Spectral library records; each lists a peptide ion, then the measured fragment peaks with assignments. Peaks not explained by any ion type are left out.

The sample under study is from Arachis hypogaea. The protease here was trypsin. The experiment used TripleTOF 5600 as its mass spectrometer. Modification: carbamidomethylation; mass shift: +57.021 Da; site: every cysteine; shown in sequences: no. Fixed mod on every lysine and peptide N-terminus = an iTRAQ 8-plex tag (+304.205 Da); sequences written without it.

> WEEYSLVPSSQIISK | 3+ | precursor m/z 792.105
136.076[0.29](immonium Y)  305.209[0.23](whole tag)  451.315[0.45](y1)
463.292[0.12](a1)  491.300[0.20](b1)  513.262[0.16](int. PSSQI)
538.347[1.00](y2)  620.339[0.27](b2)  651.424[0.66](y3)
749.373[0.71](b3)  764.528[0.21](y4)  912.428[0.42](b4)
981.471[0.22](b5-H2O)  999.471[0.62](b5)  1094.530[0.25](b6-H2O)
1112.548[0.44](b6)  1163.698[0.10](y8)  1164.698[0.10](y8 13C)
1211.631[0.44](b7)
Certainty: near certain, 99%

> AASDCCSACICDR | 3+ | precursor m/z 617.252
133.043[0.56](immonium C(cam))  158.093[0.07](y1-NH3)  175.118[0.50](y1)
185.057[0.06](int. SD-H2O)  203.065[0.10](int. SD)  246.128[0.27](int. CI-CO)
274.122[0.11](int. CI)  276.066[0.14](int. DC)  290.146[0.07](y2)
348.248[0.07](a1)  376.247[1.00](b1)  433.145[0.22](y3-NH3)
447.284[0.56](b2)  450.173[0.34](y3)  516.303[0.10](b3-H2O)
534.312[0.18](b3)  563.252[0.24](y4)  649.344[0.59](b4)
706.267[0.07](y5-NH3)  723.302[0.49](y5)  794.328[0.48](y6)
809.380[0.12](b5)  881.367[0.47](y7)  1038.430[0.07](b7-H2O)
1041.387[0.10](y8)
Certainty: near certain, 99%